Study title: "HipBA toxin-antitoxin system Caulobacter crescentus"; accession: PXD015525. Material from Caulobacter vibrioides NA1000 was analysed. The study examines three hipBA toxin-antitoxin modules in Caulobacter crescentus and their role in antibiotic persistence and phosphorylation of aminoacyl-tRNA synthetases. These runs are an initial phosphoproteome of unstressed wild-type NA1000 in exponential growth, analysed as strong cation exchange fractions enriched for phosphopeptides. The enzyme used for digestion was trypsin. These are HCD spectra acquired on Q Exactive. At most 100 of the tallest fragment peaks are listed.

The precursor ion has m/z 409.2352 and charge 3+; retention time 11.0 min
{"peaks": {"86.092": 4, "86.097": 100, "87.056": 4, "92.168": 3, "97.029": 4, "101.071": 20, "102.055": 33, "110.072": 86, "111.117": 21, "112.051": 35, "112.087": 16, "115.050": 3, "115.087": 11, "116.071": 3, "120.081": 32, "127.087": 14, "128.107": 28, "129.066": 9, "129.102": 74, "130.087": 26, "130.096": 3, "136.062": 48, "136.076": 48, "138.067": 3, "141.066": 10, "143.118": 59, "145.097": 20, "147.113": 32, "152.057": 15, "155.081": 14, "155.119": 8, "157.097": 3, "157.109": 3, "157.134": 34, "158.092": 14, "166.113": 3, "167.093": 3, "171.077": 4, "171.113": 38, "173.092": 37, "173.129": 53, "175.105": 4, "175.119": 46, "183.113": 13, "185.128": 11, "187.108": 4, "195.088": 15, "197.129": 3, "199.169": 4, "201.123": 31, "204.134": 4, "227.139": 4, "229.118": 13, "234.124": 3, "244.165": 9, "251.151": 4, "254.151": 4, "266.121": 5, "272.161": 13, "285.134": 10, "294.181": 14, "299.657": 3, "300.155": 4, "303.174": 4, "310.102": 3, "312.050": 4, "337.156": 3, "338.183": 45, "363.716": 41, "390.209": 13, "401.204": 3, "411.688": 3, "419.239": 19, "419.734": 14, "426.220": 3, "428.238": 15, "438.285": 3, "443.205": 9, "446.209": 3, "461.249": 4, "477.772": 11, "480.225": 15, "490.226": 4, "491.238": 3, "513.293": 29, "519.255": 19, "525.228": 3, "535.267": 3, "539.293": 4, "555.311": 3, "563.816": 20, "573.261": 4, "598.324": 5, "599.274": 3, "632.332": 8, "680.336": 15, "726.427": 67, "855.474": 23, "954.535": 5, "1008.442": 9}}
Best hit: VTAVEPARTGPK
Probability: 99%
PTMs: none
Elemental formula: C53H92N16O17
Calculated monoisotopic mass: 1224.6826 Da
Bond coverage: 7 of 11
Source protein: Peptidase, M16 family (CCNA_03699, A0A0H3CC94)
Residues: 263-274
What each peak is: 102.055: E immonium | 112.087: R-NH3 immonium | 129.102: y1-H2O | 130.087: y1-NH3 | 147.113: y1 | 173.129: a2 | 183.113: b2-H2O | 201.123: b2 | 227.139: y2-NH3 | 244.165: y2 | 254.151: b3-H2O | 272.161: b3 | 300.155: internal AVE | 363.716: y7 2+ | 401.204: internal TAVE | 419.239: y8-H2O 2+ | 428.238: y8 2+ | 477.772: y9 2+ | 513.293: y10 2+ | 563.816: y11 2+ | 726.427: y7 | 855.474: y8 | 954.535: y9